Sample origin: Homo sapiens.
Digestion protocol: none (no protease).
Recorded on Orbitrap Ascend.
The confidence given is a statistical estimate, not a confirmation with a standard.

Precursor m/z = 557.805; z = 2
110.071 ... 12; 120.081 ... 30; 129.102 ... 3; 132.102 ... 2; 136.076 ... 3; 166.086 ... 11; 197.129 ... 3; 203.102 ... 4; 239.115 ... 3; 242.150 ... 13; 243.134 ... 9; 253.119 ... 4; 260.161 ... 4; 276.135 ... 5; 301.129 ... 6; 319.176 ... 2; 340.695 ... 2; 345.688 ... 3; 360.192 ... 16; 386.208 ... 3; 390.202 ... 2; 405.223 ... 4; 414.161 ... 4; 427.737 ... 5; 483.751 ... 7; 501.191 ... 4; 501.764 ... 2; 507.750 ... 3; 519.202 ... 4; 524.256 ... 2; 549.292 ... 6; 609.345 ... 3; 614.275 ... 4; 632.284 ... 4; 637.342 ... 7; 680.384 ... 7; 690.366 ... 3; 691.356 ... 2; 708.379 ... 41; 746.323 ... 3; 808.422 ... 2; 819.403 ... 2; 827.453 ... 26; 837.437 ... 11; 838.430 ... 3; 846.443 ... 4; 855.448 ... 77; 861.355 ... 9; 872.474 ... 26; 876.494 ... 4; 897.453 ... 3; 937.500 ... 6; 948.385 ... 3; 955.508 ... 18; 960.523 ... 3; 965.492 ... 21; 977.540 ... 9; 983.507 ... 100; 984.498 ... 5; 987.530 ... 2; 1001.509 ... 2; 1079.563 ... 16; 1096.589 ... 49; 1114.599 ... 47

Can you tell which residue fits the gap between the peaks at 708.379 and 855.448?
The peaks are 147.069 apart, matching phenylalanine (F) with residue mass 147.068.

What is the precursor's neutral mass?
First m/z − 1.00728, then × 2: 1113.595 Da.

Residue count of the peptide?
Peptide length = 9 residues.

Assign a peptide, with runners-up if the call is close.
1. HTRELAFQI, near certain

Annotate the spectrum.
110.07: imm. H, 120.08: imm. F, 132.10: y1, 239.12: b2, 242.15: y2-H2O, 243.13: y2-NH3, 260.16: y2, 276.14: internal FQ, 319.18: b5^2, 345.69: b6-H2O^2, 390.20: y3-NH3, 524.26: b4, 549.29: precursor-NH3^2, 609.35: a5, 637.34: b5, 680.38: a6, 690.37: b6-H2O, 691.36: b6-NH3, 708.38: b6, 827.45: a7, 837.44: b7-H2O, 855.45: b7, 876.49: y7, 955.51: a8, 960.52: y8-NH3, 965.49: b8-H2O, 977.54: y8, 983.51: b8, 1114.60: precursor
Further peaks fit a co-eluting peptide: HYMSINDSF/2 at m/z 557.24, with 166.09: y1, 253.12: y2, 301.13: b2, 519.20: b4, 632.28: b5, 861.36: b7, 948.39: b8